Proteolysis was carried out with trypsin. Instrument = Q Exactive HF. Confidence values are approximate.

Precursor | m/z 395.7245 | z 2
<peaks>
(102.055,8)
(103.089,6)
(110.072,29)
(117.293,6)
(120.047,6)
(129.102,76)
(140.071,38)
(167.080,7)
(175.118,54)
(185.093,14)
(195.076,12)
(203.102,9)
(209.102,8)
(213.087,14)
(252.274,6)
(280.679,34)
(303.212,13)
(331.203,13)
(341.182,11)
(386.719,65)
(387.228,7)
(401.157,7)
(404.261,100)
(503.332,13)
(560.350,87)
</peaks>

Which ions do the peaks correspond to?
a1: 102.055
y1: 175.118
a2: 203.102
b2-H2O: 213.087
y5^2+: 280.679
y2: 303.212
y6^2+: 331.203
p-H2O^2+: 386.719
y3: 404.261
y4: 503.332
y5: 560.350

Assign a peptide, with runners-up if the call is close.
ETGVTKR
Certainty: firm

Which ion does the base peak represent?
The peak at m/z 404.261 is assigned to y3, which represents the last 3 residues (TKR), charge 1+.

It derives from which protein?
Polyribonucleotide nucleotidyltransferase 1, mitochondrial (PNPT1, Q8TCS8), residues 265 to 271.

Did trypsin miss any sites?
Number missed: 1, directly after K6.